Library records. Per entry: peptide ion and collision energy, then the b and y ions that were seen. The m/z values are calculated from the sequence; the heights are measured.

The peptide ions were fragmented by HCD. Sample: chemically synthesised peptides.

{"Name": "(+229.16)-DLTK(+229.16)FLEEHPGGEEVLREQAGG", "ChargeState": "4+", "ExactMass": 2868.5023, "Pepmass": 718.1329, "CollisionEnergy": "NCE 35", "peakList": [[1434.824,2,"b8"],[1305.782,1,"b7"],[1298.634,14,"y13"],[1201.581,16,"y12"],[1144.559,7,"y11"],[1087.538,3,"y10"],[1021.036,1,"b14^2"],[958.495,6,"y9"],[829.453,6,"y8"],[786.445,23,"b9^2"],[751.744,1,"b16^3"],[730.384,7,"y7"],[717.916,100,"b8^2"],[681.026,5,"b14^3"],[653.395,27,"b7^2"],[649.820,21,"y13^2"],[638.012,4,"b13^3"],[617.300,3,"y6"],[594.998,2,"b12^3"],[588.873,9,"b6^2"],[575.991,2,"b11^3"],[556.984,1,"b10^3"],[532.331,7,"b5^2"],[524.633,8,"b9^3"],[458.797,5,"b4^2"],[458.281,1,"b2"],[345.197,4,"b1"],[204.098,1,"y3"],[133.061,2,"y2"]]}

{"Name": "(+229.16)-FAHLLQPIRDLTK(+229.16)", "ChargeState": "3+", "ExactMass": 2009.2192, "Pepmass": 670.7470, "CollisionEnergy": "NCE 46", "peakList": [[1312.815,4,"y9"],[1071.672,9,"y7"],[939.561,8,"b6"],[817.983,4,"b12^2"],[817.501,4,"y12^2"],[811.503,11,"b5"],[781.983,4,"y11^2"],[767.459,3,"b11^2"],[713.453,11,"y10^2"],[710.917,4,"b10^2"],[705.434,16,"y4"],[698.419,29,"b4"],[656.911,2,"y9^2"],[600.369,3,"y8^2"],[590.407,24,"y3"],[585.335,100,"b3"],[536.340,3,"y7^2"],[477.323,27,"y2"],[470.284,5,"b6^2"],[448.276,86,"b2"],[406.255,5,"b5^2"],[377.239,63,"b1"],[376.276,58,"y1"],[349.713,17,"b4^2"],[293.171,49,"b3^2"]]}

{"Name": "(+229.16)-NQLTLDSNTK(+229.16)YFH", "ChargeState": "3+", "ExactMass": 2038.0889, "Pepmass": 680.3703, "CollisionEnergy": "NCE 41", "peakList": [[1240.616,1,"y8"],[1216.637,2,"b9"],[1125.589,1,"y7"],[1115.589,2,"b8"],[1001.547,2,"b7"],[942.517,1,"b12^2"],[924.514,2,"y5"],[914.514,12,"b6"],[868.983,2,"b11^2"],[823.466,5,"y4"],[799.488,5,"b5"],[787.451,7,"b10^2"],[686.403,23,"b4"],[585.356,28,"b3"],[472.272,58,"b2"],[466.208,3,"y3"],[344.213,27,"b1"],[303.145,15,"y2"],[156.077,100,"y1"]]}

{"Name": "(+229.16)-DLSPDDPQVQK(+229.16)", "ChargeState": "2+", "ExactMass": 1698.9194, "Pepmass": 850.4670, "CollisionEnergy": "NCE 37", "peakList": [[1355.737,3,"y10"],[1324.658,2,"b10"],[1242.653,5,"y9"],[1196.600,3,"b9"],[1155.621,14,"y8"],[1097.531,6,"b8"],[1058.568,2,"y7"],[969.473,1,"b7"],[943.541,12,"y6"],[872.420,85,"b6"],[828.514,100,"y5"],[757.393,27,"b5"],[731.461,4,"y4"],[603.403,20,"y3"],[578.314,1,"y8^2"],[545.313,52,"b3"],[504.334,33,"y2"],[458.281,35,"b2"],[414.761,2,"y5^2"],[376.276,30,"y1"],[345.197,59,"b1"]]}

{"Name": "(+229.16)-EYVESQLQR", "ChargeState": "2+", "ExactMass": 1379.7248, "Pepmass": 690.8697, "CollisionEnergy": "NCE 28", "peakList": [[1206.620,46,"b8"],[1078.562,37,"b7"],[1022.527,57,"y8"],[965.478,63,"b6"],[859.463,27,"y7"],[837.419,16,"b5"],[760.395,20,"y6"],[750.387,100,"b4"],[631.352,83,"y5"],[621.345,47,"b3"],[544.320,10,"y4"],[522.276,37,"b2"],[416.262,9,"y3"],[359.213,81,"b1"],[303.178,16,"y2"],[175.119,77,"y1"]]}

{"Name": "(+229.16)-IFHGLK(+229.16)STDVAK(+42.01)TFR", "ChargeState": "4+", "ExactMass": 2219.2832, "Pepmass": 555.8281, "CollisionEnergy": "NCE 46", "peakList": [[1066.553,6,"y9"],[878.473,8,"y7"],[797.487,4,"b5"],[763.446,16,"y6"],[729.429,8,"b9^2"],[684.403,11,"b4"],[664.378,26,"y5"],[627.382,6,"b3"],[593.341,18,"y4"],[490.323,100,"b2"],[486.622,7,"b9^3"],[423.235,20,"y3"],[399.247,3,"b5^2"],[385.587,7,"b6^3"],[343.254,64,"b1"],[342.705,36,"b4^2"],[322.187,9,"y2"],[314.194,45,"b3^2"],[175.119,28,"y1"]]}

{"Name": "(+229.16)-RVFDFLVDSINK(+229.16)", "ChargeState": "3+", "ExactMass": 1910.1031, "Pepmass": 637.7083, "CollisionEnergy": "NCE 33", "peakList": [[1308.715,3,"b9"],[1221.683,3,"b8"],[1164.683,7,"y8"],[1106.656,3,"b7"],[1017.614,2,"y7"],[1007.588,9,"b6"],[904.530,12,"y6"],[894.503,6,"b5"],[805.462,42,"y5"],[768.425,4,"b11^2"],[747.435,7,"b4"],[711.403,7,"b10^2"],[690.435,43,"y4"],[654.861,31,"b9^2"],[640.358,1,"y9^2"],[611.345,71,"b8^2"],[603.403,21,"y3"],[553.832,36,"b7^2"],[504.297,41,"b6^2"],[490.319,100,"y2"],[452.769,2,"y6^2"],[447.755,15,"b5^2"],[386.271,1,"b1"],[376.276,23,"y1"],[374.221,67,"b4^2"],[345.721,1,"y4^2"],[316.708,1,"b3^2"],[302.205,3,"y3^2"],[193.639,1,"b1^2"]]}

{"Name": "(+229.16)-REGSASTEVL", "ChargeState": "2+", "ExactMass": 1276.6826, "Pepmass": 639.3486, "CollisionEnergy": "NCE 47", "peakList": [[1047.527,27,"b8"],[918.484,21,"b7"],[817.437,27,"b6"],[763.383,3,"y8"],[730.405,21,"b5"],[659.367,21,"b4"],[572.335,8,"b3"],[524.267,71,"b8^2"],[459.746,80,"b7^2"],[409.222,100,"b6^2"],[386.271,48,"b1"],[365.706,37,"b5^2"],[231.170,43,"y2"],[132.102,68,"y1"]]}

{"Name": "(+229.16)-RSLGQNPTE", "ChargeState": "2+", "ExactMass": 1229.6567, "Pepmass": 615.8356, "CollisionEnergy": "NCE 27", "peakList": [[1083.611,4,"b8"],[885.510,85,"b6"],[845.400,4,"y8"],[771.467,23,"b5"],[645.284,3,"y6"],[643.409,5,"b4"],[586.387,6,"b3"],[542.309,100,"b8^2"],[491.785,34,"b7^2"],[473.303,3,"b2"],[460.204,13,"y4"],[443.259,62,"b6^2"],[386.237,5,"b5^2"],[346.161,63,"y3"],[249.108,11,"y2"],[148.060,5,"y1"]]}

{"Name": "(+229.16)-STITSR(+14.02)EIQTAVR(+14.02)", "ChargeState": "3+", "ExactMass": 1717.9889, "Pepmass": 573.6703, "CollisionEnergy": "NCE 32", "peakList": [[830.473,17,"y7"],[765.938,59,"b12^2"],[719.414,9,"b5"],[716.404,67,"b11^2"],[701.904,12,"y12^2"],[701.430,22,"y6"],[680.885,20,"b10^2"],[632.382,14,"b4"],[630.361,12,"b9^2"],[594.838,6,"y10^2"],[588.346,31,"y5"],[566.332,11,"b8^2"],[544.315,9,"y9^2"],[531.334,16,"b3"],[509.790,15,"b7^2"],[500.799,3,"y8^2"],[460.288,19,"y4"],[445.269,16,"b6^2"],[418.250,8,"b2"],[359.240,7,"y3"],[317.202,7,"b1"],[294.677,2,"y5^2"],[288.203,5,"y2"],[189.135,100,"y1"]]}

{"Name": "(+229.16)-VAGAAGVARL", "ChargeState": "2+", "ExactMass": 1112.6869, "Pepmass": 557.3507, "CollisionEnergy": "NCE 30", "peakList": [[826.498,15,"b8"],[785.463,80,"y9"],[755.461,33,"b7"],[714.426,28,"y8"],[657.404,14,"y7"],[656.393,41,"b6"],[599.371,19,"b5"],[586.367,10,"y6"],[528.334,18,"b4"],[515.330,8,"y5"],[491.803,100,"b9^2"],[457.297,7,"b3"],[400.276,29,"b2"],[359.240,3,"y3"],[329.239,81,"b1"],[288.203,3,"y2"],[132.102,3,"y1"]]}